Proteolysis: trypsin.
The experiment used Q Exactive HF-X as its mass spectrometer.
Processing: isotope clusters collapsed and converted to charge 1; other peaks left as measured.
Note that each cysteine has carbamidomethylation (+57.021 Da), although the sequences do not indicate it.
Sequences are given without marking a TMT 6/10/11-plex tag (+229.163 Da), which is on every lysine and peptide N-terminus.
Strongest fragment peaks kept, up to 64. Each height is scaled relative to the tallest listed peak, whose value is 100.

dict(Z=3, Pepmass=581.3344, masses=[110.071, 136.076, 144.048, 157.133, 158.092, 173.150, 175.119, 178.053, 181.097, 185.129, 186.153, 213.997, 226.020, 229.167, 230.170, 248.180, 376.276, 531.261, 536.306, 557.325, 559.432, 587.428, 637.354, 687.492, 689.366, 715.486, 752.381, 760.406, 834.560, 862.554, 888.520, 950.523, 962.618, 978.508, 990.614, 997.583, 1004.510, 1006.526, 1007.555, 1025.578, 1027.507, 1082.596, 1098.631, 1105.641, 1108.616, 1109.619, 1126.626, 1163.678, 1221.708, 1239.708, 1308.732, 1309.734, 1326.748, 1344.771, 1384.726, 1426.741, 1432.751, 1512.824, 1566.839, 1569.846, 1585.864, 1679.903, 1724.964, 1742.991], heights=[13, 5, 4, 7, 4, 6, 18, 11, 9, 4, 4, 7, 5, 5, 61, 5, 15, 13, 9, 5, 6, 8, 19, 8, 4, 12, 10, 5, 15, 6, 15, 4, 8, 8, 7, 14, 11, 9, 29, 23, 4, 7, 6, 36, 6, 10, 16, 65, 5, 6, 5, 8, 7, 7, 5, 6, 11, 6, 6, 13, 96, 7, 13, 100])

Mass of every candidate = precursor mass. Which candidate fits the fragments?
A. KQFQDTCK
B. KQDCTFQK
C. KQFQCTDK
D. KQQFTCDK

Answer: A (KQFQDTCK). Match counts for b and y ions: 10 for A, 4 for B, 7 for C and 6 for D.

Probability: 0.99
Matched peaks: [(230.170, "cleaved tag"), (1105.641, "b5"), (637.354, "y3"), (376.276, "y1"), (834.560, "a3"), (715.486, "b2"), (752.381, "y4"), (536.306, "y2"), (687.492, "a2"), (587.428, "b1"), (962.618, "a4"), (990.614, "b4"), (559.432, "a1"), (862.554, "b3"), (1027.507, "y6")]